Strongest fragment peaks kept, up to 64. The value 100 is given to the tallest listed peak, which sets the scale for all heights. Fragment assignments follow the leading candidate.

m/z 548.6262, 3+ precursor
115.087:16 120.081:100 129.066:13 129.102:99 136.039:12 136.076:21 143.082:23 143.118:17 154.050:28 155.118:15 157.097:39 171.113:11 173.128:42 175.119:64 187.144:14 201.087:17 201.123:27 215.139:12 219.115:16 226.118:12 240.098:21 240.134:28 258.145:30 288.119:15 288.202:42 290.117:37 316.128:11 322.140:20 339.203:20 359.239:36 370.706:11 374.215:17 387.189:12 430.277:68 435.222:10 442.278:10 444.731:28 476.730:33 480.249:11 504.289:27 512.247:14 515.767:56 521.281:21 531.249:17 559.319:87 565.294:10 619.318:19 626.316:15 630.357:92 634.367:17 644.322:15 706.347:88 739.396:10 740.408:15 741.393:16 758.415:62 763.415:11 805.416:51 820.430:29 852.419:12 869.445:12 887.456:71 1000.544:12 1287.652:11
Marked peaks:
a2 129.102
y6 630.357
y5 559.319
y8 887.456
y4 430.277
y1 175.119
y7 758.415
int(VT-CO) 173.128
y2 288.202
b2 157.097
y3 359.239
b3 258.145
b3-H2O 240.134
int(VT) 201.123
int(AA) 143.082
b4-H2O 339.203
int(AE) 201.087
int(VA-CO) 143.118
int(AA-CO) 115.087
y7-NH3 741.393
b7-H2O 626.316
int(ADT) 288.119
b7 644.322
y7-H2O 740.408
int(TI-CO) 187.144
y8-H2O 869.445
int(TI) 215.139
y9 1000.544
int(TVAD) 387.189
y12 1287.652
y7-H2O²⁺ 370.706
int(VA) 171.113
b8-H2O 739.396
Putative peptide: GVTVADTIEQAEAAIR (confidence 99%)
Molecular formula: C69H118N20O26
Calculated mass: 1642.8526 Da
Mass error: +2.5 ppm
Order not shown by the fragments: G1-V2, A5-T7

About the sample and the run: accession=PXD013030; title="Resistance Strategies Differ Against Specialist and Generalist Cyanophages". Proteins extracted in 2% SDC with sonication, reduced, alkylated and digested twice with trypsin, desalted on C18 tips; label-free reverse-phase nanoLC (180 min gradient) on a Q Exactive Plus, positive mode, top-10 HCD. Recorded for this sample: organism: Synechococcus; treatment: cyanophage infection. Cleaved with trypsin. Fragment ions were generated by HCD.